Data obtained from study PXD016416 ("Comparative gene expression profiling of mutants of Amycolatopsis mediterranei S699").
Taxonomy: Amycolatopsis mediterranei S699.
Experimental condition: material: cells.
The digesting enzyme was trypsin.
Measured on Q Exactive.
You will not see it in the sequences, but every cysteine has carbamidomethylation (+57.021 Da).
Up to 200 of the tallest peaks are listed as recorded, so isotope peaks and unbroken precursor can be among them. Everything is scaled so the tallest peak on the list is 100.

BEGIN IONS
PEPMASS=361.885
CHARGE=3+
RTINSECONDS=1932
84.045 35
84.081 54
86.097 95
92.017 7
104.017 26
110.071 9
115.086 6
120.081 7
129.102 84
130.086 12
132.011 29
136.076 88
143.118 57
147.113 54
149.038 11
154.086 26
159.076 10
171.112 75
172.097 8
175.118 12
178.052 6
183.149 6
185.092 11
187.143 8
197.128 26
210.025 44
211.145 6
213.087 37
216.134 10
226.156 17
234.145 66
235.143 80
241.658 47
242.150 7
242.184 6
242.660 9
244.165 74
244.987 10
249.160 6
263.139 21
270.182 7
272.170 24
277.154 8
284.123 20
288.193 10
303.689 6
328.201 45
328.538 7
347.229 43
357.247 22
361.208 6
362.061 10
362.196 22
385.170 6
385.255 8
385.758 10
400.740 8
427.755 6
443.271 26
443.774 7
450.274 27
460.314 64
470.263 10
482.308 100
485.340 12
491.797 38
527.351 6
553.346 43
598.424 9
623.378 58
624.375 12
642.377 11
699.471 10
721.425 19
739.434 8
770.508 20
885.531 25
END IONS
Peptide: TPDATLKLPK
Reliability: 99%
Formula: C49H86N12O15; Share of listed intensity explained: 37%; Protein match: Pyruvate carboxylase (RAM_08940, A0A9R0NT92); Location: 483-492; Precursor neutral mass: 1082.633 Da; Residues whose order the peaks leave open: none
Labelled peaks:
| m/z | ion |
|---|---|
| 84.081 | imm. K-NH3 |
| 86.097 | imm. L/I |
| 129.102 | y(1)-H2O |
| 130.086 | y(1)-NH3 |
| 147.113 | y(1) |
| 171.112 | a(2) |
| 226.156 | y(2)-H2O |
| 244.165 | y(2) |
| 284.123 | internal-PDA |
| 328.201 | y(9)+++ |
| 328.538 | y(9)+++ M+1 |
| 357.247 | y(3) |
| 385.170 | b(4) |
| 385.758 | y(7)++ |
| 443.271 | y(8)++ |
| 443.774 | y(8)++ M+1 |
| 485.340 | y(4) |
| 491.797 | y(9)++ |
| 598.424 | y(5) |
| 699.471 | y(6) |
| 770.508 | y(7) |
| 885.531 | y(8) |